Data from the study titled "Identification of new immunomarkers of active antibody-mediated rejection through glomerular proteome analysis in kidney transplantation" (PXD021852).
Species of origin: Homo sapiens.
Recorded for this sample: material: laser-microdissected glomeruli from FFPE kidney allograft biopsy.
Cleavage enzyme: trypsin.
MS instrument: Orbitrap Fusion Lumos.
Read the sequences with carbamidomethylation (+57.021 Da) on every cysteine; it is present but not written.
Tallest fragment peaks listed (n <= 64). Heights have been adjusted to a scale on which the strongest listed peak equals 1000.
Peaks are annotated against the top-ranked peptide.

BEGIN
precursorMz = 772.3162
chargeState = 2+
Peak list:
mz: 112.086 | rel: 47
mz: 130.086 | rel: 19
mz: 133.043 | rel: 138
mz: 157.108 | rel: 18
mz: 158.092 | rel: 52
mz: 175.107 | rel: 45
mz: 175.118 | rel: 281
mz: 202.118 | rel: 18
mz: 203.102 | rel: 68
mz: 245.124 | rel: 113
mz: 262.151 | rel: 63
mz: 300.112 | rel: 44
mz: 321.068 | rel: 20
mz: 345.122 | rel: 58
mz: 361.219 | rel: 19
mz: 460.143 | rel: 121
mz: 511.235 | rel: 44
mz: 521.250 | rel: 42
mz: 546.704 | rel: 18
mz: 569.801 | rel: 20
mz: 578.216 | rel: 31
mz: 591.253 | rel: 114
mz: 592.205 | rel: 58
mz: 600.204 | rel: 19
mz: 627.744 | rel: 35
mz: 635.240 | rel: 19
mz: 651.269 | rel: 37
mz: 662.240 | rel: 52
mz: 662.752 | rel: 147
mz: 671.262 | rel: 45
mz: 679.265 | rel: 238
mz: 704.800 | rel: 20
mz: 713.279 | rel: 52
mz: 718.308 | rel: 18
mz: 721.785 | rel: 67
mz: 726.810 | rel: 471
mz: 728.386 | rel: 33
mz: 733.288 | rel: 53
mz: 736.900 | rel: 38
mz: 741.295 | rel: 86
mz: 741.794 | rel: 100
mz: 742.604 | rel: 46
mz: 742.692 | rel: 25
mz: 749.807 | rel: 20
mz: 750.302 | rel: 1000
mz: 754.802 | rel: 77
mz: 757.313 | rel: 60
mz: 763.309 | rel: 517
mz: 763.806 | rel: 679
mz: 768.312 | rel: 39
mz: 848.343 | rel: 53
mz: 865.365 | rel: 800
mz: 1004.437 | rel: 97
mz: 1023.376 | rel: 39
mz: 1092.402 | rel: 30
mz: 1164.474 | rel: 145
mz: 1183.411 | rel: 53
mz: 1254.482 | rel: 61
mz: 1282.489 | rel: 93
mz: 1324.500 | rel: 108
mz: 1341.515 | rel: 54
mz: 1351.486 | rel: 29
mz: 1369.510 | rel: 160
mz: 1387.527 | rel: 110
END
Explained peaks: immonium R-NH3 112.086, immonium C(cam) 133.043, y1-H2O 157.108, y1-NH3 158.092, a2 175.107, y1 175.118, b2 203.102, y2-NH3 245.124, y2 262.151, internal-CC 321.068, b3-H2O 345.122, y3 361.219, y8++ 511.235, y4 521.250, internal-TCCR 578.216, y9++ 591.253, b9++ 592.205, a5 651.269, b5-NH3 662.240, y10-NH3++ 662.752, y10++ 671.262, b5 679.265, y11-NH3++ 713.279, y11++ 721.785, y6-H2O 750.302, parent-H2O++ 763.309, parent-NH3++ 763.806, y6 768.312, y7-NH3 848.343, y7 865.365, y8-NH3 1004.437, b8 1023.376, y9-NH3 1164.474, b9 1183.411, a10 1254.482, b10 1282.489, y10-NH3 1324.500, y10 1341.515, b11-H2O 1351.486, b11 1369.510
Best candidate: TTCCRPSCCVSR
Confidence in the match: very strong, 99%
Modified residues: only the fixed ones
Elemental formula: C56H98N22O21S4
Precursor error: +1.2 ppm
Matched intensity: 79%
Species: Homo sapiens
Order not shown by the fragments: S7-C8